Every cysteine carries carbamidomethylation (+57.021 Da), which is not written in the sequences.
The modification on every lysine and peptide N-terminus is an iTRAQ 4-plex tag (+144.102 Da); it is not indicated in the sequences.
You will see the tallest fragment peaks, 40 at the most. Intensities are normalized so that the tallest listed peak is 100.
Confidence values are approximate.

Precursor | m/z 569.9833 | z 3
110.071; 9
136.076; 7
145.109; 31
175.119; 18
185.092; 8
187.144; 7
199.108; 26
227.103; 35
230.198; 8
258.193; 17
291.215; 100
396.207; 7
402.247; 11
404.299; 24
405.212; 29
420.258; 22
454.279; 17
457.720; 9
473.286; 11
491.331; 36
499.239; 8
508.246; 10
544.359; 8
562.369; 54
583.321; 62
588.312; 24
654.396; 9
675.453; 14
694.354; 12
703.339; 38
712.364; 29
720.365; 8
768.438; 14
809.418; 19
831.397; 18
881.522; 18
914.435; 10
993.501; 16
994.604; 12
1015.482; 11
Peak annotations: y1 = 291.215; y2 = 404.299; y3 = 491.331; y4 = 562.369; y5 = 675.453; b1 = 258.193; b3 = 473.286; b4 = 588.312; b5 = 703.339; b6 = 831.397; y4-H2O = 544.359; b7-H2O = 914.435; b8-H2O = 1015.482; a1 = 230.198; whole tag = 145.109
ID: LSQDDQTTIASLK
Match probability: 99%
Next best: nothing close
Mods: only the fixed ones
Calculated monoisotopic mass: 1706.9294 Da
Mass error: -0.8 ppm
Matched intensity: 49%
Bonds covered: 10 of 12
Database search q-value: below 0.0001
Species: Mus musculus
Residues the ladder does not order: S2-Q3

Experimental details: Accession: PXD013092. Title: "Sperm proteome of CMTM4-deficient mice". This one is from Mus musculus. Experimental condition: material: sperm; itraq mix: Cmtm4 knockout and wild type. Protease for the digest: trypsin. Spectra from Q Exactive.